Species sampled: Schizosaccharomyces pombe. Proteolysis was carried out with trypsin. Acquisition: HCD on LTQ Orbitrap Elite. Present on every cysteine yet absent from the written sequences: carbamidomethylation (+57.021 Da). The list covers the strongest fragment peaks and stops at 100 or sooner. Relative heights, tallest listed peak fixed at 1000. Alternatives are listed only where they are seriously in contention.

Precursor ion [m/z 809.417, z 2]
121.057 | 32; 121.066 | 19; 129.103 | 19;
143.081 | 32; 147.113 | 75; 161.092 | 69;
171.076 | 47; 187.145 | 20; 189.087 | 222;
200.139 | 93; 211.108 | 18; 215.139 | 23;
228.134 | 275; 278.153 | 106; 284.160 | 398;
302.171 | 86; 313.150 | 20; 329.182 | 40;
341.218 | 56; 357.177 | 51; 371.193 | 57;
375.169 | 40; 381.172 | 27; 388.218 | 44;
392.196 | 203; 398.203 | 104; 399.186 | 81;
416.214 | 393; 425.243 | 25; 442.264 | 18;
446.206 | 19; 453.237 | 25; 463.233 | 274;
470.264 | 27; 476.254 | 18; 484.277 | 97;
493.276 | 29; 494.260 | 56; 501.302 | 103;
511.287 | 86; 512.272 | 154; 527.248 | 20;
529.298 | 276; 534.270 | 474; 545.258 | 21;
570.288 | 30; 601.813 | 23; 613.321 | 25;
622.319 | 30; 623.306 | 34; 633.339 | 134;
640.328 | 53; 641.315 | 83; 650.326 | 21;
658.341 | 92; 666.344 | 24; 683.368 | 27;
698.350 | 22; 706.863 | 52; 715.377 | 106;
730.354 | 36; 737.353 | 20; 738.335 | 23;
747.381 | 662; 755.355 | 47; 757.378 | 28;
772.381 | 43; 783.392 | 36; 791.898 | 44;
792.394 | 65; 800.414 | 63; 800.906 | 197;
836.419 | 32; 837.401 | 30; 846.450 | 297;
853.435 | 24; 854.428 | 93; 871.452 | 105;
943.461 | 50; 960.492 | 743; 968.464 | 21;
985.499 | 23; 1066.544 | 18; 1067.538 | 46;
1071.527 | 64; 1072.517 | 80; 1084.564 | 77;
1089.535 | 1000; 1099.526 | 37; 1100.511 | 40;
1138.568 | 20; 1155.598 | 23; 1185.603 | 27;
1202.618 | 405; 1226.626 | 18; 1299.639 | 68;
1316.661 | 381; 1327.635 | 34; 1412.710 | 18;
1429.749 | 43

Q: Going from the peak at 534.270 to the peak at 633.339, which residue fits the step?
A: The difference is 99.069, which corresponds to valine (V), residue mass 99.068.

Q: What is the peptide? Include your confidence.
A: STLNLENVNVAANMK
Conf.: 99%

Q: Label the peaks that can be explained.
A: 147.113 -> y1, 278.153 -> y2, 392.196 -> y3, 463.233 -> y4, 534.270 -> y5, 633.339 -> y6, 747.381 -> y7, 846.450 -> y8, 960.492 -> y9, 1089.535 -> y10, 1202.618 -> y11, 601.813 -> y11++, 1316.661 -> y12, 1429.749 -> y13, 715.377 -> y13++, 189.087 -> b2, 302.171 -> b3, 416.214 -> b4, 529.298 -> b5, 658.341 -> b6, 772.381 -> b7, 871.452 -> b8, 985.499 -> b9, 1084.564 -> b10, 1155.598 -> b11, 1226.626 -> b12, 129.103 -> y1-H2O, 375.169 -> y3-NH3, 446.206 -> y4-NH3, 730.354 -> y7-NH3, 943.461 -> y9-NH3, 1071.527 -> y10-H2O, 1072.517 -> y10-NH3, 1185.603 -> y11-NH3, 1299.639 -> y12-NH3, 650.326 -> y12-NH3++, 1412.710 -> y13-NH3, 706.863 -> y13-NH3++, 171.076 -> b2-H2O, 284.160 -> b3-H2O, 398.203 -> b4-H2O, 399.186 -> b4-NH3, 511.287 -> b5-H2O, 512.272 -> b5-NH3, 640.328 -> b6-H2O, 641.315 -> b6-NH3, 755.355 -> b7-NH3, 853.435 -> b8-H2O, 854.428 -> b8-NH3, 968.464 -> b9-NH3, 1066.544 -> b10-H2O, 1067.538 -> b10-NH3, 1138.568 -> b11-NH3, 161.092 -> a2, 388.218 -> a4, 501.302 -> a5, 800.414 -> precursor-H2O++, 800.906 -> precursor-NH3++, 143.081 -> int. AA, 187.145 -> int. TL-CO, 200.139 -> int. LN-CO, 215.139 -> int. TL, 228.134 -> int. LN, 329.182 -> int. TLN, 341.218 -> int. LNL, 357.177 -> int. NLE, 442.264 -> int. TLNL, 470.264 -> int. LNLE

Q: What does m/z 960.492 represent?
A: m/z 960.492 corresponds to y9, i.e. the last 9 residues (NVNVAANMK), charge 1+.

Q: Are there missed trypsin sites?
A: No.

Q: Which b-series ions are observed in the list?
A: b2, b3, b4, b5, b6, b7, b8, b9, b10, b11 and b12.

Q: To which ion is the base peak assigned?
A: It is y10 at m/z 1089.535: the last 10 residues (ENVNVAANMK), charge 1+.